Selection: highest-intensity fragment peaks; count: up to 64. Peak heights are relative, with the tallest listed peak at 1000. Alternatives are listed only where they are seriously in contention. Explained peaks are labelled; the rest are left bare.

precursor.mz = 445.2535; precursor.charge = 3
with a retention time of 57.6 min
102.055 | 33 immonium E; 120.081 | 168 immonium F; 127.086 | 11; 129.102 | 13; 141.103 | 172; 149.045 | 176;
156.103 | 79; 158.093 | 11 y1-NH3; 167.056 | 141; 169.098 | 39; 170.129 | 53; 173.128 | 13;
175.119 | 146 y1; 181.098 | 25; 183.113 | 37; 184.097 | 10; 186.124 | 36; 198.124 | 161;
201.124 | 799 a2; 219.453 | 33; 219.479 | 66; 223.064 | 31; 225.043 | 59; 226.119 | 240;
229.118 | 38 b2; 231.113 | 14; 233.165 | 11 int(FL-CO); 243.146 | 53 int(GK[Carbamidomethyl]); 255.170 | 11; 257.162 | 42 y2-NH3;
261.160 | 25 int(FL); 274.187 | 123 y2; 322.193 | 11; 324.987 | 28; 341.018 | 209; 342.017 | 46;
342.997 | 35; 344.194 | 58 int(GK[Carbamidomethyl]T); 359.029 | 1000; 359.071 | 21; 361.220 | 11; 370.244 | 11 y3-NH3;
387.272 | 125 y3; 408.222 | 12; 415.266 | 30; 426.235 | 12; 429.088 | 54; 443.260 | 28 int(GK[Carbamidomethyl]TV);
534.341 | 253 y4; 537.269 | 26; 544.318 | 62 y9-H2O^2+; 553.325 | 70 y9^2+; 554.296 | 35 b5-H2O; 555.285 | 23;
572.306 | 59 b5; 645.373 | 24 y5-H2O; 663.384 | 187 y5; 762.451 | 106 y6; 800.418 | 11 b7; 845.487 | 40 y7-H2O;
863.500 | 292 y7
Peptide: DIGK[Carbamidomethyl]TVEFLVR
Est. probability: 0.70
Next best: none found
Measured neutral mass: 1332.739 Da

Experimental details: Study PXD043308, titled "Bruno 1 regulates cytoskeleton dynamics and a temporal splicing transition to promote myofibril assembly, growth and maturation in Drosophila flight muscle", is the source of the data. Sample organism: Drosophila melanogaster. Sample conditions: material: flight muscle. Proteolysis was carried out with trypsin. The peptide ions were fragmented by HCD; the mass spectrometer was Q Exactive HF.